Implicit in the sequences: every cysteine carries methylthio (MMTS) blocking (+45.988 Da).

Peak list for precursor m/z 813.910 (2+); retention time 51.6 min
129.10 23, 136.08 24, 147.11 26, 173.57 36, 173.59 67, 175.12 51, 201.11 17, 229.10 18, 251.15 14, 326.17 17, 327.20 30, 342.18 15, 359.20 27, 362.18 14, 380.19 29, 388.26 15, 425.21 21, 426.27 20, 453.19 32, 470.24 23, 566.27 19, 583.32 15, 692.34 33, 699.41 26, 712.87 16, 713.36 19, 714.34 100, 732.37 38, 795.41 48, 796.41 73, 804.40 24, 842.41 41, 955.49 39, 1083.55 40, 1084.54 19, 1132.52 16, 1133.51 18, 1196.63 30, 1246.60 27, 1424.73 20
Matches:
#1 TTPMLQLQPEEPSR	0.99
PTMs: none | Theoretical neutral mass: 1625.8083 Da | Share of listed intensity explained: 34% | Backbone bonds with an ion: 8 of 13 | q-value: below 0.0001 | Precursor neutral mass: 1625.805 Da
Peaks accounted for:
y1: 175.12
internal PML: 342.18
y3: 359.20
y4-H2O: 470.24
y12^2: 712.87
y6: 714.34
y7: 842.41
y8: 955.49
y9: 1083.55
y10: 1196.63
y12: 1424.73

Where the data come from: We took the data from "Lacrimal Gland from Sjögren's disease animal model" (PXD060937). Sample: Mus musculus. Experimental condition: material: lacrimal gland; strain: NOR/LtJ (NOD-derived); health: Sjögren's disease model (dry eye); time: 38 weeks of age; extract: urea lysate, S-Trap tryptic digest. Digestion enzyme: trypsin. MS instrument: Orbitrap Fusion ETD | fragmentation: HCD.